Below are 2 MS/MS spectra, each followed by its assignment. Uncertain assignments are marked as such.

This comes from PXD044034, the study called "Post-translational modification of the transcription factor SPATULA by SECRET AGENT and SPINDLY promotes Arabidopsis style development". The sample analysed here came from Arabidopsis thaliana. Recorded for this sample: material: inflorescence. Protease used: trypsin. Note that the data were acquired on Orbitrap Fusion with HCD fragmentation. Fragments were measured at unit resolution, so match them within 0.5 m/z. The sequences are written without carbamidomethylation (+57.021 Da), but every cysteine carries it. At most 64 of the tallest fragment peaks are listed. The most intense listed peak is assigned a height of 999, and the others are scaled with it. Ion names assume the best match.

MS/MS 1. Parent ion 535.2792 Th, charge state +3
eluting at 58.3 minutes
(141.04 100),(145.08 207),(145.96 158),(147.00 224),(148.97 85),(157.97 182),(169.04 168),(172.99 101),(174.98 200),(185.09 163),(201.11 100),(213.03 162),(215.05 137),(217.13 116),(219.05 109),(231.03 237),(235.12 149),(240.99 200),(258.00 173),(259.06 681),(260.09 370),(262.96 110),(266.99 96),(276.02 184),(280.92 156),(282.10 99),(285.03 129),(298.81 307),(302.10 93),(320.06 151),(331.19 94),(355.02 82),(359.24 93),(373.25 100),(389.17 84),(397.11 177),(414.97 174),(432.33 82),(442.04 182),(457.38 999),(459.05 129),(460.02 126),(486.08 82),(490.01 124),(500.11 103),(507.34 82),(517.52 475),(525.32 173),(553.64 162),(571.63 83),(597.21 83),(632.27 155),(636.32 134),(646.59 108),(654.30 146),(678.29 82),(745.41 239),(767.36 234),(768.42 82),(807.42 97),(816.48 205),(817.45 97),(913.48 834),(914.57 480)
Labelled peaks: y_2 +VV at 217.13 | b_3 +NMI at 359.24 | b_10++ at 517.52 | a_3 at 331.19
Plausible peptides:
1) NMITGAAQMDGAILVV (45%)
2) TRDQVWYFFGRK selected as M+1 (15%)
The fragments do not clearly separate these candidates.

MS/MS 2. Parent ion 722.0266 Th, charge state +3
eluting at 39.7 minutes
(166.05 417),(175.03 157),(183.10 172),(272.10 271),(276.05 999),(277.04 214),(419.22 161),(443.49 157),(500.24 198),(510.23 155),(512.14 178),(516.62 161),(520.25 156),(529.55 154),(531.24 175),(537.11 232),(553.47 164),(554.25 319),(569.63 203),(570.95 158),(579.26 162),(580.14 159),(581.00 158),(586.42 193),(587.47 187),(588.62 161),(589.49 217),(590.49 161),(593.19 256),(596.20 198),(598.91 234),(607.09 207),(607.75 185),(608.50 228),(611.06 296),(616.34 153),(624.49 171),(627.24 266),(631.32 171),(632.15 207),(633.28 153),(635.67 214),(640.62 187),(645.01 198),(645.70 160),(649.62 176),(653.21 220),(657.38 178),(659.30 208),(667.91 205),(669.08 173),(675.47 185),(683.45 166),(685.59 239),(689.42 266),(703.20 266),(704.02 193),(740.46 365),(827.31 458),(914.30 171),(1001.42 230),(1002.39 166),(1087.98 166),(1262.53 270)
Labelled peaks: y_1 +R at 175.03 | y_2 +T at 276.05 | y_4 +YD at 554.25 | y_5 +V at 653.21 | y_6 +S at 740.46 | y_7 +S at 827.31 | y_8 +S at 914.30 | y_9 +S at 1001.42 | y_12 +SSS at 1262.53 | b_4 at 419.22 | b_12-H2O++ at 616.34 | y_9 isotope at 1002.39
Plausible peptides:
1) VM(ox)GDKKLISSSSSSSVYDTR selected as M+1 (99%)